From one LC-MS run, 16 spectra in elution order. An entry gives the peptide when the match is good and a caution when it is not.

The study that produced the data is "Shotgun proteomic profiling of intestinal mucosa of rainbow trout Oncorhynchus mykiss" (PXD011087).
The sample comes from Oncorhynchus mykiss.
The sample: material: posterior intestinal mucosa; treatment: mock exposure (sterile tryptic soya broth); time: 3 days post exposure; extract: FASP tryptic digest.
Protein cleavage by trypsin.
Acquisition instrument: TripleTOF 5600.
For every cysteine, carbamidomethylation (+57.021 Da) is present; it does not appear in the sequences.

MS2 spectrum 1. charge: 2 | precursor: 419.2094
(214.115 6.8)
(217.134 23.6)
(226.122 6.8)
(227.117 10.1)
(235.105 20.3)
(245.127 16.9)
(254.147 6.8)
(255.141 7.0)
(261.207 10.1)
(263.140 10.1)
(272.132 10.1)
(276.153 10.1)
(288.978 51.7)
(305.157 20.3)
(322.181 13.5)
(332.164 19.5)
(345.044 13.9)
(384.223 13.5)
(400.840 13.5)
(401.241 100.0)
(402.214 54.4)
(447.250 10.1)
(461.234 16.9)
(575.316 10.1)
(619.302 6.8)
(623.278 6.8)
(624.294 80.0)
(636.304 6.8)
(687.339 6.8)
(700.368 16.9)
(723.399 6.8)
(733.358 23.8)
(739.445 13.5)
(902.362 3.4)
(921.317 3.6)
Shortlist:
1. NVYNAEK (45%)
Neutral mass: 836.404 Da
Fragment ions: 214.115 is b2 | 276.153 is y2 | 461.234 is y4 | 624.294 is y5

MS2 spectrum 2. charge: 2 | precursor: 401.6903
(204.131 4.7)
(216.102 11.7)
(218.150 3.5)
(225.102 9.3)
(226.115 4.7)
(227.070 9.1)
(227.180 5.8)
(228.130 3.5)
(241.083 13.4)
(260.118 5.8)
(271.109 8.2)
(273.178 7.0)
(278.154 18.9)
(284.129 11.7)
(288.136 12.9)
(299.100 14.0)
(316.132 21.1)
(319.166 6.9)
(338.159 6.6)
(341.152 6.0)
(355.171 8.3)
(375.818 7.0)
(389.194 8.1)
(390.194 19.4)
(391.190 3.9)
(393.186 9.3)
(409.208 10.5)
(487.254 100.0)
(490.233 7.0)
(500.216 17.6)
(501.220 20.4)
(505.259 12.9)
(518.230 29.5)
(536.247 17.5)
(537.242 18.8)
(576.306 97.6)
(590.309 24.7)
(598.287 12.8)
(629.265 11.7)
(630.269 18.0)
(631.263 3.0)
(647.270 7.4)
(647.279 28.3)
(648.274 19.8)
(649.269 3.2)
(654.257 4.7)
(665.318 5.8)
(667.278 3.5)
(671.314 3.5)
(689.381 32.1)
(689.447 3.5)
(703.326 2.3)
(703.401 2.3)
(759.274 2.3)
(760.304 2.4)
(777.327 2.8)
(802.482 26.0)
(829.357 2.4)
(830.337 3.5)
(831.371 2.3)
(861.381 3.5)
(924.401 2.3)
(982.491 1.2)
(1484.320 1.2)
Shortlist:
1. WEPADGK (55%)
Neutral mass: 801.366 Da
Fragment ions: 204.131 is y2 | 288.136 is a2 | 316.132 is b2 | 319.166 is y3 | 390.194 is y4 | 393.186 is prec-NH3 2+ | 487.254 is y5 | 598.287 is y6-H2O

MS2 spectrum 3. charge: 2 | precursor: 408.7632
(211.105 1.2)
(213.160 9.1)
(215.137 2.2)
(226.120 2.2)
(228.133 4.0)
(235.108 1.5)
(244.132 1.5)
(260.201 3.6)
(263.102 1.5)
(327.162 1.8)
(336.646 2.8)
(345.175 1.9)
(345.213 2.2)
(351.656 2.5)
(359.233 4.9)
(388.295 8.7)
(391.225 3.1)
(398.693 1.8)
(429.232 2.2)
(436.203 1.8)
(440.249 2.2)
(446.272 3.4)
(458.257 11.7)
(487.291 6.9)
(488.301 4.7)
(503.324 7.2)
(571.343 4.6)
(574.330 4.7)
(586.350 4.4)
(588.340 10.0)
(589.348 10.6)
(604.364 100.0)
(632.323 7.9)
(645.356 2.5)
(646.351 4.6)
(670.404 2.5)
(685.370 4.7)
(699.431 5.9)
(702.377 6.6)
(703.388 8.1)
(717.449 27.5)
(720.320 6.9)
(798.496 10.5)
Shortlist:
1. VLTDKLK (95%)
Mods: none
Formula: C37H69N9O11
Calculated mass: 815.5117 Da
Bond coverage: 6 of 6
Neutral mass: 815.512 Da
Residues the ladder does not order: none
Fragment ions: 213.160 is b2 | 260.201 is y2 | 345.175 is int. TDK | 359.233 is y6 2+ | 388.295 is y3 | 429.232 is b4 | 503.324 is y4 | 586.350 is y5-H2O | 604.364 is y5 | 670.404 is b6 | 699.431 is y6-H2O | 717.449 is y6

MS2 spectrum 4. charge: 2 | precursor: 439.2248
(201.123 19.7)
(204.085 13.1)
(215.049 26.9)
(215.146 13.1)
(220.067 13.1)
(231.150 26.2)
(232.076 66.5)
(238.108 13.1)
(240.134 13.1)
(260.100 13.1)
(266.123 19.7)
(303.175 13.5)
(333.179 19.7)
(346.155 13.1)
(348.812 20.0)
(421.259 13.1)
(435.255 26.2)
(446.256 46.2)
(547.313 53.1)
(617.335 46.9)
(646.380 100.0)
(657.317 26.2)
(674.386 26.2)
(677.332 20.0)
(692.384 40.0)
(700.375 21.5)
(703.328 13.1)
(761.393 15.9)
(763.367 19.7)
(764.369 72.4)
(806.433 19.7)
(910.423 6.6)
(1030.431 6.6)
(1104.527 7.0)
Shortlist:
1. ACVTIGEK (90%)
Mods: only the fixed ones
Formula: C36H64N10O13S
Calculated mass: 876.4375 Da
Bond coverage: 3 of 7
Neutral mass: 876.435 Da
Residues the ladder does not order: A1-C2, T4-I5, G6-K8
Fragment ions: 232.076 is b2 | 333.179 is y3 | 547.313 is y5 | 646.380 is y6

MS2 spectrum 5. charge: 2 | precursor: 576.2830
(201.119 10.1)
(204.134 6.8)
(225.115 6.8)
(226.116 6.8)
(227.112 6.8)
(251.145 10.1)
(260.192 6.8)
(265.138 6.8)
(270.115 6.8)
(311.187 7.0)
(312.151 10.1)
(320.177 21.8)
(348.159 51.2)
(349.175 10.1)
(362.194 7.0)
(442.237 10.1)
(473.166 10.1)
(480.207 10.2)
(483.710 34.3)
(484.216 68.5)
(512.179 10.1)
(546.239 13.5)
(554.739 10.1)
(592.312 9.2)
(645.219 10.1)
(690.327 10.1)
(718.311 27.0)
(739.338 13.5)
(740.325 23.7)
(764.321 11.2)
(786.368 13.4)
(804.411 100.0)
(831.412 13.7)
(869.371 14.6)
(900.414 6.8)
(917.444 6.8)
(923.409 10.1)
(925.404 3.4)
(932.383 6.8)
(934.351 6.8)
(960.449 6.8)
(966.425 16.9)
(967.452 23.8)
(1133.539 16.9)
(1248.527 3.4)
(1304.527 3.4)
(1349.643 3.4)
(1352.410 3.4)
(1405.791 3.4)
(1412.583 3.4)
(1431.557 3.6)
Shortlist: no confident match
Neutral mass: 1150.551 Da

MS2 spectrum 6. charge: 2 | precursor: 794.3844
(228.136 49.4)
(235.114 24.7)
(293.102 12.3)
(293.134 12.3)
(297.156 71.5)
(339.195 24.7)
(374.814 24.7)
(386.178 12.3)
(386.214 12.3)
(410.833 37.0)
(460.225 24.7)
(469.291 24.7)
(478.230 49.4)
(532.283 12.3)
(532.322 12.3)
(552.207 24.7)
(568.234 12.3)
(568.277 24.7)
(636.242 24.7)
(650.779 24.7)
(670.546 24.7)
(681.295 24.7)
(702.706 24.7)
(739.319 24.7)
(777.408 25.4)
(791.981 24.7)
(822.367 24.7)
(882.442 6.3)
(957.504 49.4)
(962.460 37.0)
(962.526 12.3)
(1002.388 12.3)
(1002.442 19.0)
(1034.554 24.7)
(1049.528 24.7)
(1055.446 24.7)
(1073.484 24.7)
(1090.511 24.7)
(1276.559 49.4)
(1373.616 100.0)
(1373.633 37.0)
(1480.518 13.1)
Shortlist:
1. TLPGEQTGSEEVQGR (85%)
Mods: none
Formula: C64H106N20O27
Calculated mass: 1586.7536 Da
Bond coverage: 4 of 14
Neutral mass: 1586.754 Da
Residues the ladder does not order: T1-L2, G4-E5, T7-R15
Fragment ions: 962.460 is y9 | 1073.484 is y10-NH3 | 1090.511 is y10 | 1276.559 is y12 | 1373.633 is y13

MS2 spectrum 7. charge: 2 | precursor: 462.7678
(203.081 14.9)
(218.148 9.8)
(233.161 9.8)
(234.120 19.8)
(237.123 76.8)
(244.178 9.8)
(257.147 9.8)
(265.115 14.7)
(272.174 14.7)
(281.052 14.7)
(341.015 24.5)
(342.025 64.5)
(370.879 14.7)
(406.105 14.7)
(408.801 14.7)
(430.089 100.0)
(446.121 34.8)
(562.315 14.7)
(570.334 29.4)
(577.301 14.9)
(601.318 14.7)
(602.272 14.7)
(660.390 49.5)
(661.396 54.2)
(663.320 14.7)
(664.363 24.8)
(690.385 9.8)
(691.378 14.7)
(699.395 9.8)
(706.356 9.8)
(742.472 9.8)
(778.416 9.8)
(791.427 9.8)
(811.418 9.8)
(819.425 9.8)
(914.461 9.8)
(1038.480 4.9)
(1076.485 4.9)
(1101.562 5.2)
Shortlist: unknown
Neutral mass: 923.521 Da

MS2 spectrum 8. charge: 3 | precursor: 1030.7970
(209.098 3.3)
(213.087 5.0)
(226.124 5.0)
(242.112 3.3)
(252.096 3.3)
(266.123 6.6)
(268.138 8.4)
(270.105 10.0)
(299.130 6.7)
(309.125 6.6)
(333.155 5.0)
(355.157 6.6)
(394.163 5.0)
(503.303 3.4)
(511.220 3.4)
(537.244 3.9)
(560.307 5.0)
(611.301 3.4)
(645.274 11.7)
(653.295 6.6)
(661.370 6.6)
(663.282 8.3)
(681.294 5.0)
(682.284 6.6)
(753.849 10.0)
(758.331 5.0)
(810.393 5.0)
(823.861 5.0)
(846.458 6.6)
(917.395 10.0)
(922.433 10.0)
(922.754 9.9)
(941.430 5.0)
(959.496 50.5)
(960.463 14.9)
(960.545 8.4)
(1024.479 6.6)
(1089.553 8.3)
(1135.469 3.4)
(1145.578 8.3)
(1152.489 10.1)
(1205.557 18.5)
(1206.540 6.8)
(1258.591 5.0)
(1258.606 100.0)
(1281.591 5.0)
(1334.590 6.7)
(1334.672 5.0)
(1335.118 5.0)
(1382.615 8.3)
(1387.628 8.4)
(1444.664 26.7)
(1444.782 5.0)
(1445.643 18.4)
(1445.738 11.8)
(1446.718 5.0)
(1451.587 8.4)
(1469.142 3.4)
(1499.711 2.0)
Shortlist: unassigned
Neutral mass: 3089.369 Da

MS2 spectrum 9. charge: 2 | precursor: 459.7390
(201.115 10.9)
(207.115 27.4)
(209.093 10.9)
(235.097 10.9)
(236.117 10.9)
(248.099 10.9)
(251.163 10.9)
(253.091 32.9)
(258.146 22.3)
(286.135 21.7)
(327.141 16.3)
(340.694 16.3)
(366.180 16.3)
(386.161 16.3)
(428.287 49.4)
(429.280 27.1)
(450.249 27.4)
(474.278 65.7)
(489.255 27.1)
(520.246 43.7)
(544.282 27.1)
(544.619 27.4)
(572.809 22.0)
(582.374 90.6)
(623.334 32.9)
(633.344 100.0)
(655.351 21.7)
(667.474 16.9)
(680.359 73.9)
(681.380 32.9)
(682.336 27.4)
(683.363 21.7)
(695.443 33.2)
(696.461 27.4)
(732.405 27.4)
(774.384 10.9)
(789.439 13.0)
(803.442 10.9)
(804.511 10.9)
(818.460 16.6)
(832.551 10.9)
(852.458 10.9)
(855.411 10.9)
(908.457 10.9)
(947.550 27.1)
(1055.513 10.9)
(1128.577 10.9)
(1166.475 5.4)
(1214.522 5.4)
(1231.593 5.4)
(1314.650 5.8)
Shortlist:
1. DAVIMVDR (75%)
Neutral mass: 917.463 Da
Fragment ions: 258.146 is a3 | 286.135 is b3 | 520.246 is y4 | 633.344 is y5 | 732.405 is y6 | 803.442 is y7

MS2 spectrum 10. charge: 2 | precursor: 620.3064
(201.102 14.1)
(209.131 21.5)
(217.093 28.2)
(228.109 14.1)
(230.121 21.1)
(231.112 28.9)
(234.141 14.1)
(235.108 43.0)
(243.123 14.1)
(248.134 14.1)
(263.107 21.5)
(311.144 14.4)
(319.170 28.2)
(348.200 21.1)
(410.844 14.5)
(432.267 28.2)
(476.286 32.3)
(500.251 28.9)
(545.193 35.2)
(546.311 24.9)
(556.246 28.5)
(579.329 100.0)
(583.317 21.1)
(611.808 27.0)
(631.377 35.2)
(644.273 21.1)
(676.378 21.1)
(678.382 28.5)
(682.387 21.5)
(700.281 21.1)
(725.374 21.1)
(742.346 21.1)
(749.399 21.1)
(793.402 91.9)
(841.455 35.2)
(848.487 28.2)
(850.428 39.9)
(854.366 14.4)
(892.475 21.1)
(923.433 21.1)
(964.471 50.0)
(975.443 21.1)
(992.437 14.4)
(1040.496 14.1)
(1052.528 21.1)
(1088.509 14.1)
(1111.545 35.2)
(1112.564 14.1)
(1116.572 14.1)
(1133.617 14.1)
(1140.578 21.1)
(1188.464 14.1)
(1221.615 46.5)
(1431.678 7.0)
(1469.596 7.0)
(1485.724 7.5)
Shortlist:
1. QFNGDVFLSGR (90%)
Mods: none
Formula: C55H82N16O17
Calculated mass: 1238.6044 Da
Bond coverage: 7 of 10
Neutral mass: 1238.598 Da
Residues the ladder does not order: F7-L8, S9-R11
Fragment ions: 248.134 is a2 | 319.170 is y3 | 545.193 is b5-NH3 | 579.329 is y5 | 644.273 is b6-NH3 | 678.382 is y6 | 793.402 is y7 | 850.428 is y8 | 964.471 is y9 | 1111.545 is y10

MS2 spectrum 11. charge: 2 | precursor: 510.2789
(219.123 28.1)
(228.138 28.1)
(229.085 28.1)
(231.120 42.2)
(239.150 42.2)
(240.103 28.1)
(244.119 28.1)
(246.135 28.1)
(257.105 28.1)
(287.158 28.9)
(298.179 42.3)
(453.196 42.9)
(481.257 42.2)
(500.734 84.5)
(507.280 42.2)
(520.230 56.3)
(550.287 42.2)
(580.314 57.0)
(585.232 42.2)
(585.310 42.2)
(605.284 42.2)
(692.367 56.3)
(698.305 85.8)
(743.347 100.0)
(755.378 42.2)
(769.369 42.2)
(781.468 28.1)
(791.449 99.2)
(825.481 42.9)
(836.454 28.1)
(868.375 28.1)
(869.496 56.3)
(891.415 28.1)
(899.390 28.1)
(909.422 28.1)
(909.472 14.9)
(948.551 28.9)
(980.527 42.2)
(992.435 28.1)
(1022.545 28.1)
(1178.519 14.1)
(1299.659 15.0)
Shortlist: unknown
Neutral mass: 1018.543 Da

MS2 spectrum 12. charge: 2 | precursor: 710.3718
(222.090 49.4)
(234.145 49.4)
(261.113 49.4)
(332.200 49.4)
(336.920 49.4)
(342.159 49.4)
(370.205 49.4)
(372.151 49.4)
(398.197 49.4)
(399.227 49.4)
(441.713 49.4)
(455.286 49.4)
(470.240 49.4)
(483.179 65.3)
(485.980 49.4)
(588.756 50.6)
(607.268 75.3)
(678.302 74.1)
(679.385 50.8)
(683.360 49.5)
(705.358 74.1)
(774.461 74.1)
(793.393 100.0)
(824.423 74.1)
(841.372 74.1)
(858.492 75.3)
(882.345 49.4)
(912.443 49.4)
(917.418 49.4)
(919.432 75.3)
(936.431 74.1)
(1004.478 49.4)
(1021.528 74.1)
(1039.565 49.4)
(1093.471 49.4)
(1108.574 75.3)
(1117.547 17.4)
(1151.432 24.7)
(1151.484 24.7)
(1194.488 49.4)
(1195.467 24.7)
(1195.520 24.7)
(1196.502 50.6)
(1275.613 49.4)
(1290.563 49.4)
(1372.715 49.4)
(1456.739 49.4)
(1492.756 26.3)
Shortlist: no confident match
Neutral mass: 1418.729 Da

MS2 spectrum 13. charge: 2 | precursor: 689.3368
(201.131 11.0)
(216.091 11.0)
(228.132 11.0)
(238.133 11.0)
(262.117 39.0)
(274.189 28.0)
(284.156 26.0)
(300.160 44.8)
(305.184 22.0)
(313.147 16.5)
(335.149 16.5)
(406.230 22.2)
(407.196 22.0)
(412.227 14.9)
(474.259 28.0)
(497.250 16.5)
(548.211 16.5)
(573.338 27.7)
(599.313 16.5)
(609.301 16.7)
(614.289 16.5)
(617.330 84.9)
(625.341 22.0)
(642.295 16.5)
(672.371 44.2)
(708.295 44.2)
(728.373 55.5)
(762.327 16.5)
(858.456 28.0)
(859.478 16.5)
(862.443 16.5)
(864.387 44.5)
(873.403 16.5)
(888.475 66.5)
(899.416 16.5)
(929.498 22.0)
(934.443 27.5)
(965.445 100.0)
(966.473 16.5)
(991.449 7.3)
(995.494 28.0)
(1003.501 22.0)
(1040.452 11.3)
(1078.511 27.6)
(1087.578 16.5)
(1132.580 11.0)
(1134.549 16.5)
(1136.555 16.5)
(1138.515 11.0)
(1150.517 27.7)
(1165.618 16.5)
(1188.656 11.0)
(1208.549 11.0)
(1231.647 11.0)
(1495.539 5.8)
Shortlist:
1. LGEITGVWDEMK (80%)
Neutral mass: 1376.659 Da
Fragment ions: 300.160 is b3 | 407.196 is y3 | 708.295 is y5 | 864.387 is y7 | 965.445 is y8 | 1078.511 is y9

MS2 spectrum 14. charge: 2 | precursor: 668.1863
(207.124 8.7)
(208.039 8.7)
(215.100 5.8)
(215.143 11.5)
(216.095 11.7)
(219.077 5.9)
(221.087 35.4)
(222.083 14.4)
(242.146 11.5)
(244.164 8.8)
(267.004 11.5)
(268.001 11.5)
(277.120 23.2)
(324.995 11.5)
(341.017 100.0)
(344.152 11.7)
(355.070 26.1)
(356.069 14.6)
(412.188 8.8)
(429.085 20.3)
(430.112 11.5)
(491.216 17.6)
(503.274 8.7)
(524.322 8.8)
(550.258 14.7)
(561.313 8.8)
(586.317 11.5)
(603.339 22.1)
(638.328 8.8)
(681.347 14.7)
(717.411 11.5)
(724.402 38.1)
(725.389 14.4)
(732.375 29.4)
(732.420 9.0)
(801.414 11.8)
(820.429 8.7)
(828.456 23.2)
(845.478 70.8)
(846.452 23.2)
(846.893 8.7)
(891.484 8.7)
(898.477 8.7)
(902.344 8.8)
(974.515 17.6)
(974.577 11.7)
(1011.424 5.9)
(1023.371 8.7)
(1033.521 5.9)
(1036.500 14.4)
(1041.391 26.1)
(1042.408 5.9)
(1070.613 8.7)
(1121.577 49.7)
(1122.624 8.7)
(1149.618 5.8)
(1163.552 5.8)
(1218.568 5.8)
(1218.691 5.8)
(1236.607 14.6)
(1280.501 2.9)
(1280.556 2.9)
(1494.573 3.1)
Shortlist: none found
Neutral mass: 1334.358 Da

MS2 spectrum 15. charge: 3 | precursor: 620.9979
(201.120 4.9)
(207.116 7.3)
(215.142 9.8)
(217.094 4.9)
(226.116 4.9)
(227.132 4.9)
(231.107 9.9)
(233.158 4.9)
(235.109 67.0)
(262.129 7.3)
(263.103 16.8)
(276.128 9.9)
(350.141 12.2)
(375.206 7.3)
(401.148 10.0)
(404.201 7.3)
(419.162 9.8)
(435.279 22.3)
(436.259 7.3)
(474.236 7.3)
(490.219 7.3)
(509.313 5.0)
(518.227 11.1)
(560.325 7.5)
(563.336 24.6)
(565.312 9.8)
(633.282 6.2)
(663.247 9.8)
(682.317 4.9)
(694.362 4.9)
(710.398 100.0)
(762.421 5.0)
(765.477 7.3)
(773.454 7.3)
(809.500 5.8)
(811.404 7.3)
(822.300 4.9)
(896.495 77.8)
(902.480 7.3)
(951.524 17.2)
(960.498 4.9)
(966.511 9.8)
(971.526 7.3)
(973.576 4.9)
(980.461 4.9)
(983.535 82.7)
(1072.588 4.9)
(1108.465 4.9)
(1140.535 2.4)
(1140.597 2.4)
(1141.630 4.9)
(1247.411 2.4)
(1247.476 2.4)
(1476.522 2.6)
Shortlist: no reliable match
Neutral mass: 1859.972 Da

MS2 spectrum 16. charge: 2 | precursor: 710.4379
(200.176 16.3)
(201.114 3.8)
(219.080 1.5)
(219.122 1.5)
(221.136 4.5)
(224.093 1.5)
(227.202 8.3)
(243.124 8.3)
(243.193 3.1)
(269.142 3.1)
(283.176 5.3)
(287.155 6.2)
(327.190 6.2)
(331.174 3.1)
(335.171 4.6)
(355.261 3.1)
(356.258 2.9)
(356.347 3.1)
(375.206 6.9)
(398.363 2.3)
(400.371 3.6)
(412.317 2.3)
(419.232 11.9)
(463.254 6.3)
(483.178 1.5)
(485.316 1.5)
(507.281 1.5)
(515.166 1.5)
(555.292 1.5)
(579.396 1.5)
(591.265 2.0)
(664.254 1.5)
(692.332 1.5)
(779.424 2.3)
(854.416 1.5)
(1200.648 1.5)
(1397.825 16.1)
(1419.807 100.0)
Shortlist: not identified
Neutral mass: 1418.861 Da